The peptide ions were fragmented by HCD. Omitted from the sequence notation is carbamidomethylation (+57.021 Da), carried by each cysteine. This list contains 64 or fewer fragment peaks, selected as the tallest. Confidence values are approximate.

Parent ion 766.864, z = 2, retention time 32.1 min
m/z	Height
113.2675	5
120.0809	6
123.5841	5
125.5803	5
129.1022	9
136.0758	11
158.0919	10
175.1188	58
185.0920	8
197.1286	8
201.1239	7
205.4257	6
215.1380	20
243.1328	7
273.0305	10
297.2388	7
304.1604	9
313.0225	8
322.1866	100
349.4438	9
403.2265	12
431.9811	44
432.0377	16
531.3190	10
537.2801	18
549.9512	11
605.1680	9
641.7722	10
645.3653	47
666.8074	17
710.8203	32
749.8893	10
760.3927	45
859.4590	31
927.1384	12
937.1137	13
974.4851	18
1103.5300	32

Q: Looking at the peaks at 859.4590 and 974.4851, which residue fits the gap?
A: The residue mass of aspartate (D) is 115.0269, which matches the gap of 115.0261.

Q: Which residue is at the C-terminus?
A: Residue: arginine (R).

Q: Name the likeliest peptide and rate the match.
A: ISNDEDVDNKVER
Assignment confidence: firm, 99%
Alternatives: n/a

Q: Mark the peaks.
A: y1-NH3 158.0919, y1 175.1188, b2 201.1239, y2 304.1604, y3 403.2265, y4 531.3190, y5 645.3653, y11++ 666.8074, y6 760.3927, y7 859.4590, y8 974.4851, y9 1103.5300

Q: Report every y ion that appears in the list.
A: y1, y2, y3, y4, y5, y6, y7, y8, y9 and y11.

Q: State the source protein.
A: Serine--tRNA ligase, cytoplasmic (SARS1, P49591), residues 145 to 157.

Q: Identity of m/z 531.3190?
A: m/z 531.3190: y4, the last 4 residues (KVER), charge 1+.

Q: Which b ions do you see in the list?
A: b2.